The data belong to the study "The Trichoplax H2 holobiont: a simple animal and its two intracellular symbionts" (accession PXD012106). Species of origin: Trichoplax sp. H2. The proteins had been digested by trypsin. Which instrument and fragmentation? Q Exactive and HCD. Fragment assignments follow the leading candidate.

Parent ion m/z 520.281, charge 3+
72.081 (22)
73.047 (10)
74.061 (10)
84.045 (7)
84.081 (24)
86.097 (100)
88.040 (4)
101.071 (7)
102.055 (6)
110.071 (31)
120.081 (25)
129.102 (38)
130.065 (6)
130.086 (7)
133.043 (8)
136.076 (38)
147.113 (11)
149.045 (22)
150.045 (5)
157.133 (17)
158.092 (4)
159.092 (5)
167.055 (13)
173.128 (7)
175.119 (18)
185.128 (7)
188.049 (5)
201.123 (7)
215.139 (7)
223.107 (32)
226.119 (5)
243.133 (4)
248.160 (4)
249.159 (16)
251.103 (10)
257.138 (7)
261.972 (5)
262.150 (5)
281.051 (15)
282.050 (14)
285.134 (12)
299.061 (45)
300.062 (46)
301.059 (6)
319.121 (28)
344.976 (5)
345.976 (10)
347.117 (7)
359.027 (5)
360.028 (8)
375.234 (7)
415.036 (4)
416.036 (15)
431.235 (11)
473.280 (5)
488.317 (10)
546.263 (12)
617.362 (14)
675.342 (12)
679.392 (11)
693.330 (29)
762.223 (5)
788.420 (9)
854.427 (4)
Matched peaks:
74.061  imm(T)
84.045  imm(E-H2O)
84.081  imm(K-NH3)
86.097  imm(L/I)
88.040  imm(D)
102.055  imm(E)
110.071  imm(H)
120.081  imm(F)
158.092  y1-NH3
175.119  y1
257.138  a2
262.150  y2
285.134  b2
375.234  y3
488.317  y4
617.362  y5
Proposed sequence: HFEATLDKELISR, probability 99%
PTMs: none | Elemental formula: C69H111N19O22 | Explained intensity: 31% | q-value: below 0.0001 | Protein: Uncharacterized protein (TRIADDRAFT_54855, B3RT66) | Residues: 224-236 | Neutral mass: 1557.821 Da | Order taken from the database: H1-F2, E3-K8